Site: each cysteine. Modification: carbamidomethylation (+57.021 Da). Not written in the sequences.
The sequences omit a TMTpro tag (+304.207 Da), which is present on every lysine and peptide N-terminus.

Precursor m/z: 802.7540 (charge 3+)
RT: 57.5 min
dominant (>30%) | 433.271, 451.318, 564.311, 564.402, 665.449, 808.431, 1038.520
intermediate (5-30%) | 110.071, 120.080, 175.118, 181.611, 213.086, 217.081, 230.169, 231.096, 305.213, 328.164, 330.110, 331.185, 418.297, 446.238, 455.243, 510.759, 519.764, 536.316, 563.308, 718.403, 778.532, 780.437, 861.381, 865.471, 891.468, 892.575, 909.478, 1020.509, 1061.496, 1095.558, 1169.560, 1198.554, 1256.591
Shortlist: {"QMPFTEMSEENITIK": "99%"}
Monoisotopic mass: 2405.2468 Da | Mass error: -2.7 ppm | Backbone bonds with an ion: 12 of 14 | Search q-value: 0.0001 | Source protein: DNA mismatch repair protein Msh2 (MSH2, P43246) | Residues: 893-907 | Organism: Homo sapiens
Fragment annotation: 451.32 -> y1+, 564.40 -> y2+, 665.45 -> y3+, 778.53 -> y4+, 892.58 -> y5+, 433.27 -> b1+, 564.31 -> b2+, 808.43 -> b4+, 909.48 -> b5+, 1038.52 -> b6+, 1169.56 -> b7+, 1256.59 -> b8+, 891.47 -> b5-H2O+, 1020.51 -> b6-H2O+, 536.32 -> a2+, 780.44 -> a4+, 213.09 -> internal-TE-H2O, 217.08 -> internal-SE, 231.10 -> internal-TE, 120.08 -> imm. F, 305.21 -> cleaved tag

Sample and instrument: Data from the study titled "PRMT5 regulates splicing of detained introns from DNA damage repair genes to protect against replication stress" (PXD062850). Material from Homo sapiens was analysed. The proteins underwent trypsin digestion. Instrument: Orbitrap Eclipse; fragmentation: HCD.